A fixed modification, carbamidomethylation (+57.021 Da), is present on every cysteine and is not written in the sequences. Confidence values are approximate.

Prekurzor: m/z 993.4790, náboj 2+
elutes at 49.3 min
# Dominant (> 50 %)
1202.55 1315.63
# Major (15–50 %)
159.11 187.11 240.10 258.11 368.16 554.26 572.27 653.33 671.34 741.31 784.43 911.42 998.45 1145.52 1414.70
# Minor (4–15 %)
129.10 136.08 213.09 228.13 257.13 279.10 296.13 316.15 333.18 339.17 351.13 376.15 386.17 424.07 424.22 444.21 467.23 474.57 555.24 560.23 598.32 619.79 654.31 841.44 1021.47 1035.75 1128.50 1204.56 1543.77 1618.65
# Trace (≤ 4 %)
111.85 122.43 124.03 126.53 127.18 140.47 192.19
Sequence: SVEQQVIGFSGLSDDKNY (prob. 99%)
Formula: C86H132N22O32; Intensity explained: 83%; Bonds covered: 12 of 17; Neutral mass: 1984.943 Da; Residues the ladder does not order: S1-V2, G11-L12, S13-D15, N17-Y18
Peak assignments:
296.13,y2
424.22,y3
741.31,y6
911.42,y8
998.45,y9
1145.52,y10
1202.55,y11
1315.63,y12
1414.70,y13
187.11,b2
316.15,b3
444.21,b4
572.27,b5
671.34,b6
784.43,b7
841.44,b8
279.10,y2-NH3
1128.50,y10-NH3
554.26,b5-H2O
555.24,b5-NH3
653.33,b6-H2O
654.31,b6-NH3
159.11,a2
228.13,int QV
240.10,int EQ-H2O
257.13,int QQ
258.11,int EQ
368.16,int EQQ-H2O
386.17,int EQQ
136.08,imm. Y

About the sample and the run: Sample from Homo sapiens. Fragmentation by HCD.